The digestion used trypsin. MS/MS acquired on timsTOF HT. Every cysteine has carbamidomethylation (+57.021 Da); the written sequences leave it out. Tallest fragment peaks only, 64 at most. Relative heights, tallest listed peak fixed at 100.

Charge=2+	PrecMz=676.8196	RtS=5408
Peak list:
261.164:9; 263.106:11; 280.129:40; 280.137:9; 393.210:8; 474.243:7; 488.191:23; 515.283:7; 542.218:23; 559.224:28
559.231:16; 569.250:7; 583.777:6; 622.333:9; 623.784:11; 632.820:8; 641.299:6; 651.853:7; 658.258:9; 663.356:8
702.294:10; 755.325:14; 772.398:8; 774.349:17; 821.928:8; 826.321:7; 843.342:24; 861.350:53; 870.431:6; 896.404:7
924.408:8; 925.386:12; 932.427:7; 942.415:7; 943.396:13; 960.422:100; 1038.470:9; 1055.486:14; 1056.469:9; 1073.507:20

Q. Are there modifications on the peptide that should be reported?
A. No reportable modification.

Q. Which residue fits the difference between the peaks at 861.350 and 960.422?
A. The residue mass of valine (V) is 99.068, which matches the gap of 99.072.

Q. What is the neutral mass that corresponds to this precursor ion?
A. 1351.625 Da. Working: subtract the proton mass 1.00728 from the m/z, then multiply by 2.

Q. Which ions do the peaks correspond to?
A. 960.422 b8; 861.350 b7; 280.129 y2; 843.342 b7-H2O; 488.191 b3; 1073.507 b9; 559.231 b4; 1055.486 b9-H2O; 943.396 b8-NH3; 263.106 y2-NH3; 393.210 y3; 932.427 a8; 942.415 b8-H2O

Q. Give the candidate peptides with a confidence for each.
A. WDWASTNVIFN
Posterior probability: 99%

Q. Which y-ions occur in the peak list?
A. y2 and y3.

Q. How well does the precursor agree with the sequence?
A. The mass error is +3.7 ppm, as the calculated m/z is 676.8171.

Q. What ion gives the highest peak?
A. You are looking at b8 at m/z 960.422, which corresponds to the first 8 residues (WDWASTNV), charge 1+.